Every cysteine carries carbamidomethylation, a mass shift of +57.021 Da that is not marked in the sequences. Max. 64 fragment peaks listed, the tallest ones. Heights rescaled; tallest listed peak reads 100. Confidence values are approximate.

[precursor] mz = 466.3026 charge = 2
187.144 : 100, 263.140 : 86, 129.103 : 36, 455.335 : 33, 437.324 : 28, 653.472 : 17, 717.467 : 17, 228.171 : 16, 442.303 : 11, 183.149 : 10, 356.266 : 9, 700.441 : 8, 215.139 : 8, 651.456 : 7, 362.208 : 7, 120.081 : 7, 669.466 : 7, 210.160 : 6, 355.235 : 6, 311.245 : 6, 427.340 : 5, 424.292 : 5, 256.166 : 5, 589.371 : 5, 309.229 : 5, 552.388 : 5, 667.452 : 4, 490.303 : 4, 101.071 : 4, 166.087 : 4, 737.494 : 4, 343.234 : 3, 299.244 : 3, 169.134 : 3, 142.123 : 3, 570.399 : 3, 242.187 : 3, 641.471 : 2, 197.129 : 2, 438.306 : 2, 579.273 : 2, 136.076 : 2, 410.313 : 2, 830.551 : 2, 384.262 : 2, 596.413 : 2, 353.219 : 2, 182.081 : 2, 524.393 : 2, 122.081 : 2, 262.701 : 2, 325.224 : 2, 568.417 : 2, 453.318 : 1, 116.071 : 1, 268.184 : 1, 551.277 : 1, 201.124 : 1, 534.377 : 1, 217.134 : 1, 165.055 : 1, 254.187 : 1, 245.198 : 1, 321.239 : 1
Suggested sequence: TIKVKVPF
How sure: 0.99
Calculated mass: 930.5902 Da
Matched intensity: 66%
Backbone bonds with an ion: 7 of 7
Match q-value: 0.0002
Protein match: Electron transfer flavoprotein subunit beta (etfb-1, Q9TXI4)
Position in protein: 170-177
Taxon: Caenorhabditis elegans
Specificity: one end was not made by the enzyme
Peaks accounted for: 166.087 (y1) | 263.140 (y2) | 362.208 (y3) | 490.303 (y4) | 589.371 (y5) | 717.467 (y6) | 830.551 (y7) | 215.139 (b2) | 343.234 (b3) | 442.303 (b4) | 570.399 (b5) | 669.466 (b6) | 700.441 (y6-NH3) | 197.129 (b2-H2O) | 325.224 (b3-H2O) | 424.292 (b4-H2O) | 552.388 (b5-H2O) | 651.456 (b6-H2O) | 187.144 (a2) | 641.471 (a6) | 228.171 (int(KV)) | 242.187 (int(IK)) | 356.266 (int(KVK)) | 455.335 (int(KVKV)) | 120.081 (immonium F)

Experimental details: Taxonomy: Caenorhabditis elegans. The sample: strain: syp-4::ha(ie29); gfp::cosa-1(meIs8); genotype: HA-tagged SYP-4, GFP-tagged COSA-1; material: meiotic nuclei from germline; time: young adult (48 hours after L1); medium: peptone-enriched nematode growth medium with E. coli OP50; treatment: bait: anti-HA antibody (SYP-4::HA); extract: anti-HA immunoprecipitation, in-gel digestion. Digestion: chymotrypsin.